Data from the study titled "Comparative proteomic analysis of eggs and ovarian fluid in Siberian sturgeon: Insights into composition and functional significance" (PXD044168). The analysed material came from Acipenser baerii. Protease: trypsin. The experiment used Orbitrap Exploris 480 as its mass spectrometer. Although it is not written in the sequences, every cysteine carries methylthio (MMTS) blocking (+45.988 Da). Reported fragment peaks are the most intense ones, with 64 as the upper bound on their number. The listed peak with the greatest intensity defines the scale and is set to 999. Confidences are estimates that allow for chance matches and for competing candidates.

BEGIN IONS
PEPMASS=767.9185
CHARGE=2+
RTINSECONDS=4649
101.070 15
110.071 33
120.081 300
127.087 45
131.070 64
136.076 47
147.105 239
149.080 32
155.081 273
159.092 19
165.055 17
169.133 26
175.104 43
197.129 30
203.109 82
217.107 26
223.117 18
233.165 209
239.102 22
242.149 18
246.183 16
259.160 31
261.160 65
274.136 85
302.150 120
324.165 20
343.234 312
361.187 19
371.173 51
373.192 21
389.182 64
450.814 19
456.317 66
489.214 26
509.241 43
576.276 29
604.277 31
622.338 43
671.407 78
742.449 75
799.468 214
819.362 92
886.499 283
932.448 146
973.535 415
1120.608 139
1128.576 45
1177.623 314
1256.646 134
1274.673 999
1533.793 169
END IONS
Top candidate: FLPGFSSGASQLPVK - high
Calculated monoisotopic mass: 1533.8191 Da; Precursor mass error: +2.2 ppm; Matched intensity: 71%; Cleavages seen: 11 of 14; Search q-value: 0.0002; Order not shown by the fragments: F1-L2, S10-Q11, V14-K15
Fragment assignments: y13 at 1274.67, y10 at 973.54, y12 at 1177.62, y3 at 343.23, imm F at 120.08, y9 at 886.50, internal PG at 155.08, y8 at 799.47, a2 at 233.17, y11 at 1120.61, internal PGF at 302.15, y6 at 671.41, y7 at 742.45, y4 at 456.32, b2 at 261.16, internal PGFS at 389.18, internal PG-CO at 127.09, internal PV at 197.13, internal PV-CO at 169.13, internal QL at 242.15, y2 at 246.18, imm Q at 101.07